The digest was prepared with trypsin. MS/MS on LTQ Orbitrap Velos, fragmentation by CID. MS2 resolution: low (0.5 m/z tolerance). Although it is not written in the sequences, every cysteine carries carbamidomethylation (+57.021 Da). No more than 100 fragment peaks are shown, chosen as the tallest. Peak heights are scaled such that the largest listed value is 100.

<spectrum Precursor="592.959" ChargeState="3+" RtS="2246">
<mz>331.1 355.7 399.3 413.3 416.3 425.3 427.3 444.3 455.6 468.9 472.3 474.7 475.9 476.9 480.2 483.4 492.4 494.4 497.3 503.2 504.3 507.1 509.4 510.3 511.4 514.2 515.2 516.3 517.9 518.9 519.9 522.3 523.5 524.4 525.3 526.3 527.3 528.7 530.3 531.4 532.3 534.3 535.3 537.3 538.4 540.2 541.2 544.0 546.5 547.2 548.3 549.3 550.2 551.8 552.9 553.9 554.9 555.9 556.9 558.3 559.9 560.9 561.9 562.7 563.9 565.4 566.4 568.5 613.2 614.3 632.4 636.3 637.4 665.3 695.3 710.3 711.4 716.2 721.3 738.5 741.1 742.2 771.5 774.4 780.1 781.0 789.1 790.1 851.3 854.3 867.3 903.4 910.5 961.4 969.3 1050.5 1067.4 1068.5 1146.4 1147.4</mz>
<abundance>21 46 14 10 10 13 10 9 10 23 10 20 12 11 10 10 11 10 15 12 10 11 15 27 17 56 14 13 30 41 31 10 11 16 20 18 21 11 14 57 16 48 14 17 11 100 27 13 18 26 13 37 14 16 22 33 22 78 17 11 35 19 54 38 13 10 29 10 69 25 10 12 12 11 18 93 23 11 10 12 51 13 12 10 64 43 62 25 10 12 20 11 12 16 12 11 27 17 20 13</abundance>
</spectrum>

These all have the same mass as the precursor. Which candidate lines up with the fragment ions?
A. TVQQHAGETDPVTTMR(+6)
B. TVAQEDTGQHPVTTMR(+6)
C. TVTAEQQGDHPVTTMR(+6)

Candidate A. Tally of matched b and y ions: 14 for A, 10 for B and 12 for C.

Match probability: 99%
Annotation: 355.7 (y6++), 413.3 (y3+ or y7++), 514.2 (y4+), 515.2 (y4+ iso1), 534.3 (b10++), 613.2 (y5+), 614.3 (y5+ iso1), 632.4 (b12++), 665.3 (b6+), 710.3 (y6+), 711.4 (y6+ iso1), 789.1 (y14++), 851.3 (b8+), 1067.4 (b10+), 1068.5 (b10+ iso1)